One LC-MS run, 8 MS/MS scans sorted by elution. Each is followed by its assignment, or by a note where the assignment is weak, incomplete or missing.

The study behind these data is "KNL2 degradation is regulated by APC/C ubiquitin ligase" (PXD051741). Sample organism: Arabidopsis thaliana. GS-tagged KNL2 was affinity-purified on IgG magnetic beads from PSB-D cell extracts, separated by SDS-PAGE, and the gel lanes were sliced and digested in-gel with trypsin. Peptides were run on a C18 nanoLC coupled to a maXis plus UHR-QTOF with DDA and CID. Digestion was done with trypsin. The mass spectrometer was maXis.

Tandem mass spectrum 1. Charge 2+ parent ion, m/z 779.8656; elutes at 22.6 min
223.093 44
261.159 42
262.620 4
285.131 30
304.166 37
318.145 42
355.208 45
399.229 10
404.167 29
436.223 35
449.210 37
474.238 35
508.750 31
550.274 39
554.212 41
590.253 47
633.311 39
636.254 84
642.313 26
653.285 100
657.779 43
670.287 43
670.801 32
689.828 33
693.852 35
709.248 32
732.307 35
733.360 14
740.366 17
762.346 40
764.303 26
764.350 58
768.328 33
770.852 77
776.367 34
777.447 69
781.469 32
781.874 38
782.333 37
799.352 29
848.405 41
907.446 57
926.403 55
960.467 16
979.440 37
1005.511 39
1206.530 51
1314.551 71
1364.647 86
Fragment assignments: 355.208 y3, 633.311 y5, 1005.511 y9, 1364.647 y12, 554.212 b5, 653.285 b6, 926.403 b9, 636.254 b6-NH3, 770.852 parent-H2O²⁺, 318.145 SVM internal
Peptide call: GHMNNVSSVMFHAK
Confidence in the match: good
Runners-up: -
PTMs: none | Error: -0.9 ppm | Explained intensity: 30% | Bonds covered: 5 of 13

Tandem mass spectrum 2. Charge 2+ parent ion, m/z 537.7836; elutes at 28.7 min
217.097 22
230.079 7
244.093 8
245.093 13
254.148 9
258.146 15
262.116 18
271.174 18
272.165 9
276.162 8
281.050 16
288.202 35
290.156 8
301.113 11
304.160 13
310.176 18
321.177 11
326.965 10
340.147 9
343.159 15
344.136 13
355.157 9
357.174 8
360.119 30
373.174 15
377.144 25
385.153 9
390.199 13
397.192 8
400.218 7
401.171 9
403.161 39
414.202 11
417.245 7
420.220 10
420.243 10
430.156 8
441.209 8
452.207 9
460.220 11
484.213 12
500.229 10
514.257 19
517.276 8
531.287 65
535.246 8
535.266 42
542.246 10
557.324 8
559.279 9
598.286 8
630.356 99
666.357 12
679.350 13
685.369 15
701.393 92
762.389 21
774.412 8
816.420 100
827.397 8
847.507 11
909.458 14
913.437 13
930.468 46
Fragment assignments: none
Peptide call: not identified

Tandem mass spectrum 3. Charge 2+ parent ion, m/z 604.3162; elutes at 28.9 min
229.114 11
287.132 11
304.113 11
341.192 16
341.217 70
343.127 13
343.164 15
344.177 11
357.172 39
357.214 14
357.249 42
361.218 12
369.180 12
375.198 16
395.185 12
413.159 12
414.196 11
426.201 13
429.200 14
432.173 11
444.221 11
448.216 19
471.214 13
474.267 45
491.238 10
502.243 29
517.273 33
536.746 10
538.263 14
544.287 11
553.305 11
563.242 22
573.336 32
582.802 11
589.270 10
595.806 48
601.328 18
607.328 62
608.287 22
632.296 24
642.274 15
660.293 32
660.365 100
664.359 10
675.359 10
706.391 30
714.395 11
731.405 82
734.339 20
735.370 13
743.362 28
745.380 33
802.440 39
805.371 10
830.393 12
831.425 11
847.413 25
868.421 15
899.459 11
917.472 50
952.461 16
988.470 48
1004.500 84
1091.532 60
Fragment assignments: 361.218 y3, 706.391 y6, 952.461 y8, 502.243 b4, 734.339 b6, 847.413 b7, 830.393 b7-NH3, 595.806 parent-NH3²⁺
Peptide call: RVMDTMLVSR
Confidence in the match: speculative
Runners-up: -
Probable second peptide in the scan: LSSDAASVVAER/2 at m/z 602.81, with 375.198 y3, 474.267 y4, 573.336 y5, 660.365 y6, 731.405 y7, 802.440 y8, 917.472 y9, 1004.500 y10, 1091.532 y11

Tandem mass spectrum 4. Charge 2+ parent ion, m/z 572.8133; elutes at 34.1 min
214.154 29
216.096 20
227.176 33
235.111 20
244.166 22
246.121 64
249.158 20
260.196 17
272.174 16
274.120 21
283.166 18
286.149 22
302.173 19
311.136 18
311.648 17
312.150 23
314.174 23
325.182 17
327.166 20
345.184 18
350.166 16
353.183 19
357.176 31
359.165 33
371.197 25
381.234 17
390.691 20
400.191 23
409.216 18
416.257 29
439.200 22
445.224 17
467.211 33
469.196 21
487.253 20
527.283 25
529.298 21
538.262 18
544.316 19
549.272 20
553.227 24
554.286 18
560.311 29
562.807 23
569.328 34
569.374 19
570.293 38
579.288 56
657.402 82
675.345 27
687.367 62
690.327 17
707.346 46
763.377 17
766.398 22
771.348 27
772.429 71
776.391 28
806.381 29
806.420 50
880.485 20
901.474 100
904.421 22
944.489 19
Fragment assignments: 244.166 y2, 487.253 y4, 687.367 y6, 944.489 y9, 529.298 y10²⁺, 772.429 b8, 901.474 b9, 327.166 b4-H2O, 527.283 b6-H2O, 357.176 LNE internal
Peptide call: SLSGISLNEPK
Confidence in the match: fair
Runners-up: -

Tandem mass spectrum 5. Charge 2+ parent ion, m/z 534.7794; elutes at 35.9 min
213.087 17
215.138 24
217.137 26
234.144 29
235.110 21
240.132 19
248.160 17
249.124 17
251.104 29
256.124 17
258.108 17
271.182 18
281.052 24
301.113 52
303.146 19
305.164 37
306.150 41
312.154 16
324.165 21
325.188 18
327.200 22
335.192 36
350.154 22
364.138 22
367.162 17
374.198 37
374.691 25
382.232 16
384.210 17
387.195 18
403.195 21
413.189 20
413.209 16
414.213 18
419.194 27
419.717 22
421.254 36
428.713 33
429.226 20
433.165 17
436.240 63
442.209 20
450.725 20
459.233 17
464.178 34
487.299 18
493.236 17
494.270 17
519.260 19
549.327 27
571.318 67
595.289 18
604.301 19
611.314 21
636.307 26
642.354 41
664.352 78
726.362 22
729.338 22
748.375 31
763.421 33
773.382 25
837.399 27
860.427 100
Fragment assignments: 234.144 y2, 335.192 y3, 436.240 y4, 549.327 y5, 664.352 y6, 763.421 y7, 306.150 b3, 324.165 y6-NH3²⁺
Peptide call: TGFVDITTSK
Confidence in the match: fair
Runners-up: -

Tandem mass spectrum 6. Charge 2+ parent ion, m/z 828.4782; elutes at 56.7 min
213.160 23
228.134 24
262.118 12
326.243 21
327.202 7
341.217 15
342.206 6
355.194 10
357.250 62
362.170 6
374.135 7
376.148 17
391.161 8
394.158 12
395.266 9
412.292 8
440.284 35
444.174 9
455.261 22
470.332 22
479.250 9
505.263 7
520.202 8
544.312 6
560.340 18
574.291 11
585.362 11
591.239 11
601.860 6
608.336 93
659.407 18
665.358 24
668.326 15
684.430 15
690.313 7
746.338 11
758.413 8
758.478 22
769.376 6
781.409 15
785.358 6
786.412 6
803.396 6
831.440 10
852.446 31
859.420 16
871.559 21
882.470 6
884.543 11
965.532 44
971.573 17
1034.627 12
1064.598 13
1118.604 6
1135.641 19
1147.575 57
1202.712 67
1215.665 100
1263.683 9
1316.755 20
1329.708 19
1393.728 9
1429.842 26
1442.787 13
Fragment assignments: none
Peptide call: no reliable match
Part of the spectrum fits: FNEEAVLALYSGDVK/2 at m/z 827.92, with 262.118 b2, 391.161 b3, 505.263 y5, 520.202 b4, 591.239 b5, 668.326 y6, 690.313 b6, 781.409 y7, 803.396 b7, 852.446 y8, 965.532 y9, 1064.598 y10, 1135.641 y11, 1393.728 y13

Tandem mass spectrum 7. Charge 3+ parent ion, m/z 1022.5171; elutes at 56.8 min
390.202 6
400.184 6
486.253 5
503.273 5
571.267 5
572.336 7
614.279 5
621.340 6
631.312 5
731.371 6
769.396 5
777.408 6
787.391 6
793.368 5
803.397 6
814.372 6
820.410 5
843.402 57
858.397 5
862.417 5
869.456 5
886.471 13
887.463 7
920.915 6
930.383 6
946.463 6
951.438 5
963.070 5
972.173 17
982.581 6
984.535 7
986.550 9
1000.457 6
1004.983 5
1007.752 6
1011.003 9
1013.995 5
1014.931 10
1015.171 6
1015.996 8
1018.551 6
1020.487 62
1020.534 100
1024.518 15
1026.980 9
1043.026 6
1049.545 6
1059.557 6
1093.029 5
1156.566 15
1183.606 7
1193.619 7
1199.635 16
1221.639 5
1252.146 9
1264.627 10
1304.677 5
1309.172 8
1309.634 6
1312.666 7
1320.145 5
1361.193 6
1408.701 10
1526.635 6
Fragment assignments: none
Peptide call: no confident match

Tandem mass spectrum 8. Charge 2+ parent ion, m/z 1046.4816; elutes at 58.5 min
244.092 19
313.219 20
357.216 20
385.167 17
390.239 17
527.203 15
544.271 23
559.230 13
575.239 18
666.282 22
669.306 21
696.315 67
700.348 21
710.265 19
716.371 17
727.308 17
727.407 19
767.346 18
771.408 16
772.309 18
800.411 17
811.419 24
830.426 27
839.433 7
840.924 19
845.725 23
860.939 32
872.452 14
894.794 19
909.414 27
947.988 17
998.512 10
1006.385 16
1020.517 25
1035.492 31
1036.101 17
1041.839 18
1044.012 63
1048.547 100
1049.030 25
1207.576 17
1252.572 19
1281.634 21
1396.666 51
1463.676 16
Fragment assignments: none
Peptide call: no confident match